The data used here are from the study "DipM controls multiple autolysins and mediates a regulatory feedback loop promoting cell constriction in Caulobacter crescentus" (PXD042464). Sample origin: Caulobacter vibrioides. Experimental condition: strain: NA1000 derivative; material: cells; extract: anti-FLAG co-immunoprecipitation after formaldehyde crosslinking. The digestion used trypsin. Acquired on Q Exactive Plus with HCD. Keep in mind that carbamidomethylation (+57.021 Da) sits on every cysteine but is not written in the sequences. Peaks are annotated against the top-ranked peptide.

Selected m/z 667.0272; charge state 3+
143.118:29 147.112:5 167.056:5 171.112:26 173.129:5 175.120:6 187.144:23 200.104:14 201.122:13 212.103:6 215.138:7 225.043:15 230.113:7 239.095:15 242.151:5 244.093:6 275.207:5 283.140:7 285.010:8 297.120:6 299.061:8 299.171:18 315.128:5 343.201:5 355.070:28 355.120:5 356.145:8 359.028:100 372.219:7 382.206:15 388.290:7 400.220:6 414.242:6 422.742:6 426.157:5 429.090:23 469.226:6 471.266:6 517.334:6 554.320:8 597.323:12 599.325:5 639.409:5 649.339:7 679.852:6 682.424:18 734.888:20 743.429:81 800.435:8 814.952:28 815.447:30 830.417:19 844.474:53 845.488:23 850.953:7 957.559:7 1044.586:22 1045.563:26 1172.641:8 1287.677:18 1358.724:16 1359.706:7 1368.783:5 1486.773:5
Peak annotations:
- y1+ +K, 147.112
- y2+ +K, 275.207
- y3+ +L, 388.290
- y4+ +E, 517.334
- y6+ +PE, 743.429
- y6++, 372.219
- y7+ +T, 844.474
- y7++, 422.742
- y8+ +I, 957.559
- y9+ +S, 1044.586
- y11+ +GA, 1172.641
- y12+ +D, 1287.677
- y13+ +A, 1358.724
- y13++, 679.852
- y14+ +Q, 1486.773
- y15++ +I, 800.435
- y16++ +T, 850.953
- b2+ +VA, 171.112
- b3+ +Q, 299.171
- b4+ +T, 400.220
- y14-H2O++, 734.888
- b4-H2O+, 382.206
- a2+, 143.118
- internal SI-CO, 173.129
- internal TI-CO, 187.144
- internal AQ, 200.104
- internal SI, 201.122
- internal QT-H2O, 212.103
- internal TI, 215.138
- internal QT, 230.113
- internal IQ, 242.151
- internal ADG, 244.093
- internal QAD, 315.128
- internal PEE, 356.145
- internal PEEL, 469.226
- internal PEELK, 597.323
Candidate sequences:
#1 VAQTIQADGASITPEELKK	0.99
Mass error: -1.8 ppm
Explained intensity: 54%
Bonds covered: 15 of 18
Measured neutral mass: 1998.060 Da